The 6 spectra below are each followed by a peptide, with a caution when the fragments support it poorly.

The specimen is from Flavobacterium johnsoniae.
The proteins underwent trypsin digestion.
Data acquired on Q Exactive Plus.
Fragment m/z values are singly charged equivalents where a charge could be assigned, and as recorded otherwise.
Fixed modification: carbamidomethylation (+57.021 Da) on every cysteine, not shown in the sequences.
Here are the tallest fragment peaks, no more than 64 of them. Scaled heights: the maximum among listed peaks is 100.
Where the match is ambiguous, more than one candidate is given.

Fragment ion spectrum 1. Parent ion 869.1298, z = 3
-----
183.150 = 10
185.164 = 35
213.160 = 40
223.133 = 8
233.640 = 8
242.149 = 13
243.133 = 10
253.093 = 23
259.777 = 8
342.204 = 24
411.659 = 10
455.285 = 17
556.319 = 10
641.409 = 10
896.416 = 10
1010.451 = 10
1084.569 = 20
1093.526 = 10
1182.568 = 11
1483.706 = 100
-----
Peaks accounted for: 1483.71: y12; 213.16: b2 +VL; 342.20: b3 +E; 455.29: b4 +L; 185.16: a2; 242.15: int GAL; 243.13: int LE
Top candidate: VLELLAEGALLPNFTQTEFDKEK
Match confidence: 0.60

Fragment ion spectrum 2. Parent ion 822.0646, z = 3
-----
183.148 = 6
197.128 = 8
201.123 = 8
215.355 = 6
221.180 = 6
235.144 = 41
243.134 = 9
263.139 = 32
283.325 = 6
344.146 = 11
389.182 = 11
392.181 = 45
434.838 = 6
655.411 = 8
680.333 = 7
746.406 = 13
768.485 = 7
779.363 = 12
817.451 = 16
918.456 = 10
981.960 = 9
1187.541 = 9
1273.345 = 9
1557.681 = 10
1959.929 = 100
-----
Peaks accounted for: 680.33: y6; 918.46: y8 +HT; 779.36: y13^2; 1959.93: y17; 263.14: b2 +YV; 392.18: b3 +E; 235.14: a2; 243.13: int EI
Top candidate: YVEIPGFTYSFLEHTNYAGQK
Match confidence: 0.90
Molecular formula: C116H162N26O34; Mass error: -1.1 ppm; Intensity explained: 63%; Bonds covered: 6 of 20; Protein match: Peptidase family S41 (SAMN05444388_11686, A0A1M5VB91); Organism: Flavobacterium johnsoniae

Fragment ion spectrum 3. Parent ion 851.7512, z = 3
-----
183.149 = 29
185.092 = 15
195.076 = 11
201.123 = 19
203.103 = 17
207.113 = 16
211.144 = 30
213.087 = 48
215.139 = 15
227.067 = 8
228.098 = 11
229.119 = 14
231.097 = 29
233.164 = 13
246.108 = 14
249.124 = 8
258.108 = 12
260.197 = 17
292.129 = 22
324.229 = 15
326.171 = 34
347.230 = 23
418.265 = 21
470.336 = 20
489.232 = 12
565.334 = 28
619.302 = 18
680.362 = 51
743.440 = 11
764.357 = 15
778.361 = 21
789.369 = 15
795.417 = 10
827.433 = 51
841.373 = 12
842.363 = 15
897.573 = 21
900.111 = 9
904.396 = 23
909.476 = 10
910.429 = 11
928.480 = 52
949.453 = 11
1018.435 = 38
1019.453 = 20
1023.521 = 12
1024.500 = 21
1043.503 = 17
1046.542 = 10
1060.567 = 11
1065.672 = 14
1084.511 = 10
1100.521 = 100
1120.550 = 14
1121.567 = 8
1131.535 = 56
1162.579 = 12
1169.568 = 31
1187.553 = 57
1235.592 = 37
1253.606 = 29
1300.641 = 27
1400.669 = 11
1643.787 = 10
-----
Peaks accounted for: 260.20: y2 +LK; 347.23: y3 +S; 418.27: y4 +A; 565.33: y5 +F; 680.36: y6 +D; 827.43: y7 +F; 928.48: y8 +T; 1043.50: y9 +D; 1100.52: y10 +G; 1187.55: y11 +S; 1300.64: y12 +L; 1643.79: y15 +VED; 231.10: b2 +ET; 1253.61: b10; 201.12: y4-17^2; 213.09: b2-18; 326.17: b3-18; 489.23: b4-18; 764.36: b6-18; 1235.59: b10-18; 203.10: a2; 215.14: int TI; 229.12: int VE; 249.12: int TF; 292.13: int YQ
Top candidate: ETIYQFKVEDLSGDTFDFASLK
Match confidence: 0.99
Molecular formula: C117H173N25O39; Mass error: -0.2 ppm; Intensity explained: 54%; Bonds covered: 13 of 21

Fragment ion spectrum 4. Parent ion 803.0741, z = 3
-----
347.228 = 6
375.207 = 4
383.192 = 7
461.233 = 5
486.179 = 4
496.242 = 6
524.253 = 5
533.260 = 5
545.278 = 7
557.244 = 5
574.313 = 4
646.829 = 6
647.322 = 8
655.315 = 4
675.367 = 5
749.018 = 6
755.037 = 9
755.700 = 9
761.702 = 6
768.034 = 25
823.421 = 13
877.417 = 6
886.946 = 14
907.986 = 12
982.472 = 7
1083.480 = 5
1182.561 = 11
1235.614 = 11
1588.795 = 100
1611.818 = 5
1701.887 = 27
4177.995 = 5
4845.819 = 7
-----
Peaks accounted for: nothing assigned
Top candidate: no confident match

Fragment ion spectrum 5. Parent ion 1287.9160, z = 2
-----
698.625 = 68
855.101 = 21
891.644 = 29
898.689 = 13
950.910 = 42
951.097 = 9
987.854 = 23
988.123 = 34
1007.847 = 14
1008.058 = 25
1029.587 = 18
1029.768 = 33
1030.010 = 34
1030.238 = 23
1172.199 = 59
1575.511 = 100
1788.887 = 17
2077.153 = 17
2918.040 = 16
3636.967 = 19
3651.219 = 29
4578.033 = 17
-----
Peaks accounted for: nothing assigned
Top candidate: unidentified

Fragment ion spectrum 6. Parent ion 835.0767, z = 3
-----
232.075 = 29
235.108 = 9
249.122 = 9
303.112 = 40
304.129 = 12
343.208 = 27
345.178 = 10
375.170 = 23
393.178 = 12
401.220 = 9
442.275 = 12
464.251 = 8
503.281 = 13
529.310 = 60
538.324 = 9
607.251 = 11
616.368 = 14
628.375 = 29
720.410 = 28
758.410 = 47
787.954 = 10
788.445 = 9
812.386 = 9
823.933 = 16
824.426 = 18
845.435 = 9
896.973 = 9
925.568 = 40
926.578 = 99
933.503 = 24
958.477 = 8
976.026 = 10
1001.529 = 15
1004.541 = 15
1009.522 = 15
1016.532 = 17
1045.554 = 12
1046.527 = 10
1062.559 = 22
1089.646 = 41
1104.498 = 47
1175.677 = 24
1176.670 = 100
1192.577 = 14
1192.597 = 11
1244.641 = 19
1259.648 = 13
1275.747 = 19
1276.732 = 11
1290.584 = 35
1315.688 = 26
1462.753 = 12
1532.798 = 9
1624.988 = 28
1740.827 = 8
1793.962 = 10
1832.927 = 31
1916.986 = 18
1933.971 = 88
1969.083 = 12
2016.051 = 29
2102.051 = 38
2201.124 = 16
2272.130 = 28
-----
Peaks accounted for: 1244.64: y12; 1315.69: y13 +A; 1462.75: y14 +F; 1740.83: y16 +DY; 2102.05: y19 +TFI; 2201.12: y20 +V; 2272.13: y21 +A; 232.08: b2 +AC; 303.11: b3 +A; 628.38: y6-17
Top candidate: ACAVTFIDYFANESTPAAADIKK
Match confidence: 0.85
Molecular formula: C112H171N27O36S; Mass error: -0.7 ppm; Intensity explained: 17%; Bonds covered: 7 of 22